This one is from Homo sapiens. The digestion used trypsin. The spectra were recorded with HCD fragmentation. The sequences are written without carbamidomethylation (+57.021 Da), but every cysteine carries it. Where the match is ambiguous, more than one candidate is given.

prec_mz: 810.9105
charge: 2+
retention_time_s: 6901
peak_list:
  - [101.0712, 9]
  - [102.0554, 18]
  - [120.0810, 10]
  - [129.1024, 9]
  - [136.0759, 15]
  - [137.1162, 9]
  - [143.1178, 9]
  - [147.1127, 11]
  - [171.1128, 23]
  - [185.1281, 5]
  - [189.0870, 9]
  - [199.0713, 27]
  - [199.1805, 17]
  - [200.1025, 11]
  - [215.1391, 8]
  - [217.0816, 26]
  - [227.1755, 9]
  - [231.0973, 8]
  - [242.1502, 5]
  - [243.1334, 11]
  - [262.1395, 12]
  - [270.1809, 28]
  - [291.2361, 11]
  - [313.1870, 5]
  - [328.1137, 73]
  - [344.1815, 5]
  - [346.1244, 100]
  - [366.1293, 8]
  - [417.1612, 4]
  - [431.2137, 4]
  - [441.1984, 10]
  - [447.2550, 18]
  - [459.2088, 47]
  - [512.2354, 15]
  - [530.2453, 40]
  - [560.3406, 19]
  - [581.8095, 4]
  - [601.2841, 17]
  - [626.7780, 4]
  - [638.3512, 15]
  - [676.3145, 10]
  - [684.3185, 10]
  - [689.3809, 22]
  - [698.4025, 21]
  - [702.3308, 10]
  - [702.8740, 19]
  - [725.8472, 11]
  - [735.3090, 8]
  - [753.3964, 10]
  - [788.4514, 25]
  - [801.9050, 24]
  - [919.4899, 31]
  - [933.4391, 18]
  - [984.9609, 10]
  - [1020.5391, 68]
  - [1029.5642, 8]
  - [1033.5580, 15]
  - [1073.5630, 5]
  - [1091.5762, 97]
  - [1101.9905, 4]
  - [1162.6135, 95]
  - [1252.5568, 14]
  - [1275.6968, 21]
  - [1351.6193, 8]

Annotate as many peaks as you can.
  147.1127 y1
  262.1395 y2
  447.2550 y4
  560.3406 y5
  689.3809 y6
  788.4514 y7
  919.4899 y8
  1020.5391 y9
  1091.5762 y10
  1162.6135 y11
  581.8095 y11++
  1275.6968 y12
  638.3512 y12++
  702.8740 y13++
  753.3964 y14++
  217.0816 b2
  346.1244 b3
  459.2088 b4
  530.2453 b5
  601.2841 b6
  702.3308 b7
  129.1024 y1-H2O
  1073.5630 y10-H2O
  199.0713 b2-H2O
  328.1137 b3-H2O
  441.1984 b4-H2O
  512.2354 b5-H2O
  684.3185 b7-H2O
  189.0870 a2
  431.2137 a4
  801.9050 precursor-H2O++
  143.1178 internal LG-CO
  171.1128 internal LG
  185.1281 internal LA
  215.1391 internal EL-CO
  231.0973 internal TE
  243.1334 internal EL
  344.1815 internal TEL
  102.0554 Imm-E

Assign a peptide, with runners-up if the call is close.
DTELAATMVELGKDK
Estimated confidence: 99%

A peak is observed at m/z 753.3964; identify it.
m/z 753.3964 is y14++: the last 14 residues (TELAATMVELGKDK), charge 2+.

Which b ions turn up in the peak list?
b2, b3, b4, b5, b6 and b7.

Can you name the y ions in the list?
y1, y2, y4, y5, y6, y7, y8, y9, y10, y11, y12, y13 and y14.